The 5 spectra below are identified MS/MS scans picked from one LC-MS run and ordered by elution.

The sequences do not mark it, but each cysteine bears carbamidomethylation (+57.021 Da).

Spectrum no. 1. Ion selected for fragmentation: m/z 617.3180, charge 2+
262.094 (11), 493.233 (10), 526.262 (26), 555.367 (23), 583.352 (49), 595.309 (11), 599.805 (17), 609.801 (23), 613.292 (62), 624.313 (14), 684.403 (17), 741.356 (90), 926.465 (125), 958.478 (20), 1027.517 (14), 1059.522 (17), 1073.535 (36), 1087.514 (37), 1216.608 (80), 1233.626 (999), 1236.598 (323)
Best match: VRDIVTNCEK
Probability: 0.90
Ions assigned: precursor at 1233.626 | b5 at 583.352 | b9 at 1087.514 | b8 at 958.478 | a9 at 1059.522 | b6 at 684.403

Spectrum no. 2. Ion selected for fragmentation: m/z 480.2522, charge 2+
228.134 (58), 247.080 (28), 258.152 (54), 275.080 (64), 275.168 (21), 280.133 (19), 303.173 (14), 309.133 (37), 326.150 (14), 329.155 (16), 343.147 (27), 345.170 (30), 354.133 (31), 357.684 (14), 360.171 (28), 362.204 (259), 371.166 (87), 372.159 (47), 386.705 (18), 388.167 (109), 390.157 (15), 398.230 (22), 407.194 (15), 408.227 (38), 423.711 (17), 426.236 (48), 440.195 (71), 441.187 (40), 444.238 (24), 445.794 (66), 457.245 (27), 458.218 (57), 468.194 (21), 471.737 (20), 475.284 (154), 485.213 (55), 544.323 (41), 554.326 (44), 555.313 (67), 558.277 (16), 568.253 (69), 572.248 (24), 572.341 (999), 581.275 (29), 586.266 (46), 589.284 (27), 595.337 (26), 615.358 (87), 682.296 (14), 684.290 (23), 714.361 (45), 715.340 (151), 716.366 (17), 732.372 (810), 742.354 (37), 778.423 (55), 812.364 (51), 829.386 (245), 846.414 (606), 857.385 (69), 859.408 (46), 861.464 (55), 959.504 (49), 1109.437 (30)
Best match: INCPLSQK
Probability: 0.99
Ions assigned: y5 at 572.341 | y6 at 732.372 | y7 at 846.414 | y3 at 362.204 | y7-NH3 at 829.386 | y4 at 475.284 | y6-NH3 at 715.340 | b3 at 388.167 | y5-NH3 at 555.313 | internal-NC at 275.080 | b2 at 228.134 | b4 at 485.213 | precursor at 959.504 | internal-PLSQ at 426.236 | y6-H2O at 714.361 | y5-H2O at 554.326 | b5-NH3 at 581.275 | a3 at 360.171 | b4-NH3 at 468.194 | y2 at 275.168 | precursor-NH3^2 at 471.737 | y7^2 at 423.711 | y6-H2O^2 at 357.684

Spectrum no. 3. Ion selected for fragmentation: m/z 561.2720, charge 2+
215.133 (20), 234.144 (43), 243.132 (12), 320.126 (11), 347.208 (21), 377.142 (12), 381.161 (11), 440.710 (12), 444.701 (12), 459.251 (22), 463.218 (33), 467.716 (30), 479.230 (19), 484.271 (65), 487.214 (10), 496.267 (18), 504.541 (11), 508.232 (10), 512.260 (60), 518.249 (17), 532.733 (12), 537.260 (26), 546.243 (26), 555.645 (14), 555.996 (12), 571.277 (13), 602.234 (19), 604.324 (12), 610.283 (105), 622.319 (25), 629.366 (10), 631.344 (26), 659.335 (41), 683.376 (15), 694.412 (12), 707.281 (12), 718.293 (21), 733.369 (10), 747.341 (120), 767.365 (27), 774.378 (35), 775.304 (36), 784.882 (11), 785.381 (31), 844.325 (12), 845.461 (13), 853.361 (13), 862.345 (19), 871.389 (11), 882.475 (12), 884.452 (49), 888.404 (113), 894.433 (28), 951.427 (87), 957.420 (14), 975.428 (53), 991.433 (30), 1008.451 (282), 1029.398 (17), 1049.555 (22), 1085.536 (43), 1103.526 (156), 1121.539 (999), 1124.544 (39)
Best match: LGGFHFNDSK
Probability: 0.99
Ions assigned: precursor at 1121.539 | y9 at 1008.451 | y6 at 747.341 | b8 at 888.404 | y5 at 610.283 | y8 at 951.427 | b5 at 512.260 | b9 at 975.428 | y2 at 234.144 | b6 at 659.335 | y4 at 463.218 | y9-NH3 at 991.433 | internal-FHFN at 546.243 | b9-H2O at 957.420 | b8^2 at 444.701 | internal-FND at 377.142

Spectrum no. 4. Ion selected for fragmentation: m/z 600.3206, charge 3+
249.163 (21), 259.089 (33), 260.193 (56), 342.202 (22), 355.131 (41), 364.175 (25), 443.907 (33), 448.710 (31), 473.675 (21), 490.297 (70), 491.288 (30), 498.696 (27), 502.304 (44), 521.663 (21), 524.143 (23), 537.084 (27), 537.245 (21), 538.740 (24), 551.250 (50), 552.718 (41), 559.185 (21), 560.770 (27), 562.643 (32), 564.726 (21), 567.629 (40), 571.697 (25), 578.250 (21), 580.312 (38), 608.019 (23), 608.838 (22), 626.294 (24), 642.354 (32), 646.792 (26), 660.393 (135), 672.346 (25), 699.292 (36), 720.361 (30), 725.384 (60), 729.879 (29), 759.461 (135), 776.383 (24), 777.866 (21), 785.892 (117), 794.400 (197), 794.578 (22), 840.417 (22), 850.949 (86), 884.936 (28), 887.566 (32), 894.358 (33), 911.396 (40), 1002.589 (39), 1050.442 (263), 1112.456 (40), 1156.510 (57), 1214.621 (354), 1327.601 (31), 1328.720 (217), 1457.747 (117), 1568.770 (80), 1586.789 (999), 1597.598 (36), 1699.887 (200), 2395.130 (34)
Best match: VIEENPDDKVAVTELK
Probability: 0.99
Ions assigned: y14 at 1586.789 | y12 at 1328.720 | y15 at 1699.887 | y6 at 660.393 | y7 at 759.461 | y13 at 1457.747 | y14-H2O at 1568.770 | y2 at 260.193 | y9 at 1002.589 | y8 at 887.566 | y13-H2O^2 at 720.361 | b3 at 342.202

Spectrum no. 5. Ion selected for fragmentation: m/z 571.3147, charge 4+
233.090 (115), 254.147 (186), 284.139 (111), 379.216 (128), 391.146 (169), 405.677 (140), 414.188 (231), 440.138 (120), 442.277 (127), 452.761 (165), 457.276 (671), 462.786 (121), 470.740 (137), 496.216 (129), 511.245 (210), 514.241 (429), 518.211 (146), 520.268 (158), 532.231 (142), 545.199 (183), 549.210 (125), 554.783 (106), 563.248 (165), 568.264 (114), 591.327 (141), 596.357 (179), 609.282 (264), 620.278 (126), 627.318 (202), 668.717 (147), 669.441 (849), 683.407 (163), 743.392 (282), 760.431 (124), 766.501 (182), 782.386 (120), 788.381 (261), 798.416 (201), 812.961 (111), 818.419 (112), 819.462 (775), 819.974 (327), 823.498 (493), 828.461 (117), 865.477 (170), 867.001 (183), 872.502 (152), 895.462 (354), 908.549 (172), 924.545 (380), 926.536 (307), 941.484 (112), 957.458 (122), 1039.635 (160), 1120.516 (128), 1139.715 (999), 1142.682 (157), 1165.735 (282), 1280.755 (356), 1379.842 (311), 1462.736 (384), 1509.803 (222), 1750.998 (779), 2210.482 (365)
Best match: EMGLTIEEVDKLTGPVIGRPK
Probability: 0.90
Ions assigned: y6 at 669.441 | y16 at 1750.998 | y15^2 at 819.462 | b5-H2O at 514.241 | y9 at 924.545 | y12 at 1280.755 | y13 at 1379.842 | y17^2 at 926.536 | y11 at 1165.735 | b6-H2O at 627.318 | b15-H2O^2 at 798.416 | y16-H2O^2 at 867.001 | y7 at 766.501 | y9^2 at 462.786

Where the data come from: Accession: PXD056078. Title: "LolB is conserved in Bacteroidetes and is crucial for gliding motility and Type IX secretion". This one is from Flavobacterium johnsoniae. enzyme=trypsin. Instrument used: timsTOF Pro.